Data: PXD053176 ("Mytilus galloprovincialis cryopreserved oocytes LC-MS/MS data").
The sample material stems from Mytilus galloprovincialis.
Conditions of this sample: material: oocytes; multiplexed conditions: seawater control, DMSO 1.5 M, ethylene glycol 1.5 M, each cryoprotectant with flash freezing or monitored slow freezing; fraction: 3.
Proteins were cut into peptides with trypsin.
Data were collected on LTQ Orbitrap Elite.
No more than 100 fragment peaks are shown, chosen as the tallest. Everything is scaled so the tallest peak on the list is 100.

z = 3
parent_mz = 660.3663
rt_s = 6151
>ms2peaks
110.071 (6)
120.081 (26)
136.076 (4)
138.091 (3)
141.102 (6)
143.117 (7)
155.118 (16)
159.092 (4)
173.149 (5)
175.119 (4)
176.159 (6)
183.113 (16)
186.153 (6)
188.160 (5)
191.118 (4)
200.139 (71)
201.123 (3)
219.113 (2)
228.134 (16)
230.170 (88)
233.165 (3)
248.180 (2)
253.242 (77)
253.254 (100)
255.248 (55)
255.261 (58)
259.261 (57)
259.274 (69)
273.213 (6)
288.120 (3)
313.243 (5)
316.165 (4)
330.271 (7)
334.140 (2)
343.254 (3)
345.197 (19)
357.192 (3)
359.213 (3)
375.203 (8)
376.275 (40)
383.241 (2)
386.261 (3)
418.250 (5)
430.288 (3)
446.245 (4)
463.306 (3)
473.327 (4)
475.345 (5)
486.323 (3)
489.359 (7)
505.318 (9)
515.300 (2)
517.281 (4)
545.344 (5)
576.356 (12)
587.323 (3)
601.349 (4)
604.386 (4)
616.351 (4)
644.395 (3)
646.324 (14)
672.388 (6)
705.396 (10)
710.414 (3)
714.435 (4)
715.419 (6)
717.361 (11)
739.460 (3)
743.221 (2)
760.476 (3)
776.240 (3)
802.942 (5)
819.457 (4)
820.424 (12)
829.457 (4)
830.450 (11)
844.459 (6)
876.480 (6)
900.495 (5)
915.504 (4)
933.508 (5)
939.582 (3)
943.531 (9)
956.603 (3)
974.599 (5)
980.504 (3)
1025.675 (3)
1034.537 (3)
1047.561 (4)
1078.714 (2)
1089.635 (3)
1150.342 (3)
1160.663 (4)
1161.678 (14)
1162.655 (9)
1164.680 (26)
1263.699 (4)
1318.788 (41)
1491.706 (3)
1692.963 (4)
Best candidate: NLFADQK[TMT6plex]IDEAEK[TMT6plex] (prob. 98%)
PTMs: a TMT 6/10/11-plex tag on K7 and a TMT 6/10/11-plex tag on K13; Chemical formula: C82[13C]8H145N19[15N]2O28; Explained intensity: 27%; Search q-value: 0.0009; Protein: Leucine-rich PPR motif-containing protein, mitochondrial (MGAL_10B060224, A0A8B6CJW3); Residues: 608-620; Organism: Mytilus galloprovincialis; Precursor neutral mass: 1978.077 Da; Order not shown by the fragments: N1-L2, A4-K7
Marked peaks: 376.275 -> y1; 505.318 -> y2; 576.356 -> y3; 705.396 -> y4; 820.424 -> y5; 933.508 -> y6; 802.942 -> y10++; 876.480 -> y11++; 228.134 -> b2; 375.203 -> b3; 915.504 -> y6-H2O; 357.192 -> b3-H2O; 200.139 -> a2; 120.081 -> F immonium; 230.170 -> tag ion